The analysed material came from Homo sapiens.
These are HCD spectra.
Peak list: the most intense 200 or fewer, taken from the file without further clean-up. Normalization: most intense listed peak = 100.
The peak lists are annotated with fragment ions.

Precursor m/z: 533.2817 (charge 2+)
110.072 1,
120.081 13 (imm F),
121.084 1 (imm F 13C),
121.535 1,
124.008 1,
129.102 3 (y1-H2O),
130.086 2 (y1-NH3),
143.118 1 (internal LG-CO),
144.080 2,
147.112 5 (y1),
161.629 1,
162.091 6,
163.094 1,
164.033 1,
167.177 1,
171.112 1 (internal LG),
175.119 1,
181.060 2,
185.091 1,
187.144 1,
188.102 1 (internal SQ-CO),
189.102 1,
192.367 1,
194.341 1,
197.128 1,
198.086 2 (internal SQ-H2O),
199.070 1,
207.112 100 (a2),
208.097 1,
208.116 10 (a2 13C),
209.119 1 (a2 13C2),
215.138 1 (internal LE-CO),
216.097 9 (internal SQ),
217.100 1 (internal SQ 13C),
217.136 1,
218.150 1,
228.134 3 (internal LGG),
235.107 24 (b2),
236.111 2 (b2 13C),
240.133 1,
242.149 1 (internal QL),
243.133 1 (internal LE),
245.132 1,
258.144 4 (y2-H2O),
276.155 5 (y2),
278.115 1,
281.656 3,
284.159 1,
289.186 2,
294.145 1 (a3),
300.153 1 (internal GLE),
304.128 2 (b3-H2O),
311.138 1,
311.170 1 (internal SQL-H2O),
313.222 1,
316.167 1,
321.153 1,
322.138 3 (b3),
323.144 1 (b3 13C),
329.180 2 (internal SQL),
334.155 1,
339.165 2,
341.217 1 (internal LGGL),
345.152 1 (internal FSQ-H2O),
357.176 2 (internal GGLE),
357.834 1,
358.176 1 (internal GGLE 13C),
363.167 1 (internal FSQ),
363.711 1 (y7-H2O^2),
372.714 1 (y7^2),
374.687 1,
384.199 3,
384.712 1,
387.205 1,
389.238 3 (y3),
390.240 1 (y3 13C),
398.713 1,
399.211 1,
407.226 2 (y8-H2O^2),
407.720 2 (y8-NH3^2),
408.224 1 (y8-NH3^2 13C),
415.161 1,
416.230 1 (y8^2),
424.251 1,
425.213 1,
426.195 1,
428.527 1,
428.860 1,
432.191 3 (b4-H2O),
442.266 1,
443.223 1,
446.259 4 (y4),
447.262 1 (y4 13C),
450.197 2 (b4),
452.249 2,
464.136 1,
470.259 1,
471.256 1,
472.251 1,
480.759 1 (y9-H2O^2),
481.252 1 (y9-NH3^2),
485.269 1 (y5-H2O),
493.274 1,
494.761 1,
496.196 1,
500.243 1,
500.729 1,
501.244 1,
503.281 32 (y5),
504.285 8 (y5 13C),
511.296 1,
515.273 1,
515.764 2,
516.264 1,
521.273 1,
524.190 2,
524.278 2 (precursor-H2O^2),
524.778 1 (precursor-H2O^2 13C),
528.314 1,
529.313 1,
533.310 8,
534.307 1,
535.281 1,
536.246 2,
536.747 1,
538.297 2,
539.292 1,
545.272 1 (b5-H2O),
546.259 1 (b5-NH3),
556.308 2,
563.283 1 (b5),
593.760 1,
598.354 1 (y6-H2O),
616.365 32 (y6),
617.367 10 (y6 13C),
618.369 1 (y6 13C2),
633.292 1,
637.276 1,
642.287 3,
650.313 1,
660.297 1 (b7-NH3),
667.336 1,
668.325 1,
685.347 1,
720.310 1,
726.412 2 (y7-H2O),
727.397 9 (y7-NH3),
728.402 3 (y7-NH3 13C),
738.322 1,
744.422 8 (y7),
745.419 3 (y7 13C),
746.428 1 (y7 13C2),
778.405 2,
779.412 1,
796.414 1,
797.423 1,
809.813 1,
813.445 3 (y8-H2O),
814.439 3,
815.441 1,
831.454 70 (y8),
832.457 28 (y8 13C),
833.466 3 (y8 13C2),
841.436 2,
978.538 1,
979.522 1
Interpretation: SFSQLGGLEK
Assignment confidence: firm, 99%
Monoisotopic mass: 1064.5502 Da
Mass error: -1.3 ppm
Organism: Homo sapiens